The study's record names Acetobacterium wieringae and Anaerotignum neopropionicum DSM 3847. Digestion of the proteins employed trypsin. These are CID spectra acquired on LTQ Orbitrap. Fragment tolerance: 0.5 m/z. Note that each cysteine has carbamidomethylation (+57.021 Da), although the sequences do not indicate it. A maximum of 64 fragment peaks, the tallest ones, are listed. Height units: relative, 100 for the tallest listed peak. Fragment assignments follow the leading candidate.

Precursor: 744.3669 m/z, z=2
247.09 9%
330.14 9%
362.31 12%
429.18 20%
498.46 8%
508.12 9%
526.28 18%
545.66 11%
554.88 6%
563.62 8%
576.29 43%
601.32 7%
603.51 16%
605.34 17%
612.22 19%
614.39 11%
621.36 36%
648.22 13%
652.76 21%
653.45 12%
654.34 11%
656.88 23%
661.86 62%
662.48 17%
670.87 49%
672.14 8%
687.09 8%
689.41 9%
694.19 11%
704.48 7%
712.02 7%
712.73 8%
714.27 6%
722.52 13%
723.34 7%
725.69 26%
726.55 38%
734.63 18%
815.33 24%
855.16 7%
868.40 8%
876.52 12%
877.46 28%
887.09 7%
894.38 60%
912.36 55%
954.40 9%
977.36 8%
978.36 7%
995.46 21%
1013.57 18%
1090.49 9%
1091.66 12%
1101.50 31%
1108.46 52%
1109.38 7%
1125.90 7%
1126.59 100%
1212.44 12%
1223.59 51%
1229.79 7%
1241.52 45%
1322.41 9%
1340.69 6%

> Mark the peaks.
ion	m/z
y2 +VE	247.09
y3 +D	362.31
y5 +TI	576.29
y6 +I	689.41
y10	1101.50
y11 +K	1229.79
b8	912.36
b9 +T	1013.57
b10 +I	1126.59
b11 +D	1241.52
b11++	621.36
b8-H2O	894.38
b9-H2O	995.46
b10-H2O	1108.46
b11-H2O	1223.59
b12++ or y12-H2O++	670.87
b10-H2O isotope	1109.38

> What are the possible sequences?
EEKPNNSITIDVE (99%)

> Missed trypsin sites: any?
None.

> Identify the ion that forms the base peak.
m/z 1126.59 is identified as b10, representing the first 10 residues (EEKPNNSITI), charge 1+.

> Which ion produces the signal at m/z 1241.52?
m/z 1241.52 corresponds to b11, i.e. the first 11 residues (EEKPNNSITID), charge 1+.

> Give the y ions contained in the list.
y2, y3, y5, y6, y10 and y11.